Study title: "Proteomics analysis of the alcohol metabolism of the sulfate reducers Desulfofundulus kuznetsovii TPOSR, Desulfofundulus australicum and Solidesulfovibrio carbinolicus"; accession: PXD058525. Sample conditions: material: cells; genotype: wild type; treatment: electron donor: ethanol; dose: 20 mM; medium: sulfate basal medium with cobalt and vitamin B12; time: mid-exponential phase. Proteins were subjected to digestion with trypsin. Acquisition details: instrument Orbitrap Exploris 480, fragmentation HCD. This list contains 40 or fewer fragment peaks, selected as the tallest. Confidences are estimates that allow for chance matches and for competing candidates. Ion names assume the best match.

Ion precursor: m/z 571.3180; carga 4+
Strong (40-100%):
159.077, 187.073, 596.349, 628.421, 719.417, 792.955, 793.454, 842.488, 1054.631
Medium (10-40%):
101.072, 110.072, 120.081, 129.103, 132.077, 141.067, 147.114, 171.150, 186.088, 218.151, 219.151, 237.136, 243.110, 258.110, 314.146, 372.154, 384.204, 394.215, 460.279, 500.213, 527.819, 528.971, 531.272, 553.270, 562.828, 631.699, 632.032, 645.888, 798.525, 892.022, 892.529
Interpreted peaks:
- y1 +K, 147.114
- y2 +A, 218.151
- y4 +EI, 460.279
- y10, 1054.631
- y10^2, 527.819
- y11^2 +H, 596.349
- y12^2 +V, 645.888
- y13^2 +F, 719.417
- y14^2 +F, 792.955
- y14^3, 528.971
- y15^2 +V, 842.488
- y16^2 +V, 892.022
- b2 +DA, 187.073
- b3 +A, 258.110
- b4 +N, 372.154
- b5 +Q, 500.213
- y1-18, 129.103
- a2, 159.077
- int AN, 186.088
- int VH, 237.136
- int NQ, 243.110
- int ANQ, 314.146
- int FVH, 384.204
- int VFF, 394.215
- int FFVH, 531.272
- immonium Q, 101.072
- immonium H, 110.072
- immonium F, 120.081
- y14^2 M+1, 793.454
- y16^2 M+1, 892.529
Interpretation: DAANQVVFFVHPAANKIEIAK
Confidence: 99%
Formula: C105H164N28O29; Monoisotopic mass: 2281.2219 Da; Error: +9.2 ppm; Matched intensity: 83%; From protein: Large ribosomal subunit protein uL23 (rplW, A0A4P6HMM8); Residues: 21-41; Neutral mass: 2281.243 Da; Residues the ladder does not order: D1-A2, P12-I17, E18-I19